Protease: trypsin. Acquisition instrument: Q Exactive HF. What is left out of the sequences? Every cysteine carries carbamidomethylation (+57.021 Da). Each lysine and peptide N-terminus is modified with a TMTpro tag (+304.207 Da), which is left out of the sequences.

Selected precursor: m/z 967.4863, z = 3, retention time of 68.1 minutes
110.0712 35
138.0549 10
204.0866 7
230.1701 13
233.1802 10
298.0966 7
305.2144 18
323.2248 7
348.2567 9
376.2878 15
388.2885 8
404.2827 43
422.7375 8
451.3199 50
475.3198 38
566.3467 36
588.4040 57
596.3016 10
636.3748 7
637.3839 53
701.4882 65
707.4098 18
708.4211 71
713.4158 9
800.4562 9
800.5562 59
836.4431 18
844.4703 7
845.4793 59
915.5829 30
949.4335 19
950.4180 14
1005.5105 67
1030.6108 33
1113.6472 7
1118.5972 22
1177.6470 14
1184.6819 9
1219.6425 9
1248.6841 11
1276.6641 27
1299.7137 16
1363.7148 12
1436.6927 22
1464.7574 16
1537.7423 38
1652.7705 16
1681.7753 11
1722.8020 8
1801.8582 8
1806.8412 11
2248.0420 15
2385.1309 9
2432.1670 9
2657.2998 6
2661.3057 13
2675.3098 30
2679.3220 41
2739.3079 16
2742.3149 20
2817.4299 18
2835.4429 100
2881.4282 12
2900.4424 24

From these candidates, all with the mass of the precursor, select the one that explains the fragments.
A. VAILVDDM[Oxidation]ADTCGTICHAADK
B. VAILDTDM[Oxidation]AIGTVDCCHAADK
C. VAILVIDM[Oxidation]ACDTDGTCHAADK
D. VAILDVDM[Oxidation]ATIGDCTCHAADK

The peptide is VAILVDDM[Oxidation]ADTCGTICHAADK (A). Count the b and y ions that match: 23 for A, 10 for B, 11 for C and 15 for D.

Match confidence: secure, 99%
Matched peaks: imm. H 110.0712, internal-CH 298.0966, intact tag 305.2144, a1 376.2878, b1 404.2827, y1 451.3199, b2 475.3198, y2 566.3467, b3 588.4040, y3 637.3839, b4 701.4882, y4 708.4211, b5 800.5562, y5 845.4793, b6 915.5829, y6 1005.5105, b7 1030.6108, b8-CH4SO 1113.6472, y7 1118.5972, b8 1177.6470, b9-CH4SO 1184.6819, y8 1219.6425, b9 1248.6841, y9 1276.6641, b10-CH4SO 1299.7137, b10 1363.7148, y10 1436.6927, b11 1464.7574, y11 1537.7423, y12 1652.7705, y14-CH4SO 1806.8412, prec 2900.4424
Likely co-fragmented peptide: MTVAHM[Oxidation]WFDNQIHEADTTEDQSGTSFDK (4+, m/z 967.20): b3 636.3748, b4 707.4098, y3 713.4158, b5 844.4703, b11 1681.7753